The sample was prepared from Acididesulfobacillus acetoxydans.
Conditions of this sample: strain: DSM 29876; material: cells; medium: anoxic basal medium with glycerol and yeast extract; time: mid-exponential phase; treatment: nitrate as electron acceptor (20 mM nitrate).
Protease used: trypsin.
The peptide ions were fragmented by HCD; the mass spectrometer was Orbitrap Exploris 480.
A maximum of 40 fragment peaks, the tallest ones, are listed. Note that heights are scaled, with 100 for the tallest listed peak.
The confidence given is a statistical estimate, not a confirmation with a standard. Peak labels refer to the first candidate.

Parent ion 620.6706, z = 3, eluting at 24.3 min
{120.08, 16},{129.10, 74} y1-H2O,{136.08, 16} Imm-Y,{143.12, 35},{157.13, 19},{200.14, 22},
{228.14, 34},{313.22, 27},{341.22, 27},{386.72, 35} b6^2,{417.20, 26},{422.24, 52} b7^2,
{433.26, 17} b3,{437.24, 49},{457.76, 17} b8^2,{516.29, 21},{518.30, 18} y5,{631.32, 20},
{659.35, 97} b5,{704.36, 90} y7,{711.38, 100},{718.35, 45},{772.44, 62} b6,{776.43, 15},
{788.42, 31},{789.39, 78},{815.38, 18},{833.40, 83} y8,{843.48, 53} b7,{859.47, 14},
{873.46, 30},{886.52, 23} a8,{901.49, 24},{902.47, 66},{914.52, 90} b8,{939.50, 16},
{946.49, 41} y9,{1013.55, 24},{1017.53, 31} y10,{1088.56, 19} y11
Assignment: RYLPELAALEGEEGGKK (confidence 99%)
PTMs: none
Chemical formula: C82H134N22O27
Monoisotopic mass: 1858.9789 Da
Explained intensity: 52%
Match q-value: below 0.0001
Source protein: Selenium-dependent molybdenum hydroxylase system protein, YqeB (DEACI_0991, A0A8S0W765)
Protein's organism: Acididesulfobacillus acetoxydans
Neutral mass: 1858.990 Da